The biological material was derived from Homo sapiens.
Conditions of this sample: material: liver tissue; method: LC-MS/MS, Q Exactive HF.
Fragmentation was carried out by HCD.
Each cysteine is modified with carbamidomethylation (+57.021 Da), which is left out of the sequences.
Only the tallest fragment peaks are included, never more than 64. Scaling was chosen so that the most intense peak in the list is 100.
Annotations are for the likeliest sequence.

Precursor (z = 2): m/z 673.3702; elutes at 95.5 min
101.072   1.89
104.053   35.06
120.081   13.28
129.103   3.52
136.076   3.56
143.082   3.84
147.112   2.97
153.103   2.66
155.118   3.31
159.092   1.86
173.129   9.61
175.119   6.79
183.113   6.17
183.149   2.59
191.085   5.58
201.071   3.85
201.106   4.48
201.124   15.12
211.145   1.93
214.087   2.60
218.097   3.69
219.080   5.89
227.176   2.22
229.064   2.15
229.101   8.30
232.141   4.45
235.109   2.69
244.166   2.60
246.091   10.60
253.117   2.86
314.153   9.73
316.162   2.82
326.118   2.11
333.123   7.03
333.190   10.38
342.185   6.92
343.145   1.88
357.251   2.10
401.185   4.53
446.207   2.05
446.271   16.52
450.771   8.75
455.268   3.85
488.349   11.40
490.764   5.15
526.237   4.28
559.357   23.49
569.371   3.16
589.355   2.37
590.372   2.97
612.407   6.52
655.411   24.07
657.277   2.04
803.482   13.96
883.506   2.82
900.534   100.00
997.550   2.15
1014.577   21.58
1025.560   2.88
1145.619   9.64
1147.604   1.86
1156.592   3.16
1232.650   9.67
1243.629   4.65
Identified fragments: Imm-M = 104.053, a2+ = 173.129, y1+ = 175.119, b2-H2O+ = 183.113, internal SM-CO = 191.085, internal SM-H2O = 201.071, internal PM-CO = 201.106, b2+ = 201.124, internal MN-CO = 218.097, internal SM = 219.080, internal LL = 227.176, internal PM = 229.101, y2+ = 232.141, internal MN = 246.091, b3-H2O+ = 314.153, y3-NH3+ = 316.162, internal SMN = 333.123, y3+ = 333.190, internal PML = 342.185, internal MNP = 343.145, b4+ = 446.207, y4+ = 446.271, y8++ = 450.771, internal PMLL = 455.268, b5-NH3+ = 526.237, y5+ = 559.357, y6-NH3+ = 655.411, b6-NH3+ = 657.277, y7+ = 803.482, y8-NH3+ = 883.506, y8+ = 900.534, y9-NH3+ = 997.550, y9+ = 1014.577, y10+ = 1145.619, y11+ = 1232.650
Top hit: LSMNPMLLLTGR (confidence 0.99)
Modifications: none | Matched intensity: 79% | Bond coverage: 10 of 11 | Taxon: Homo sapiens | Residues the ladder does not order: M6-L7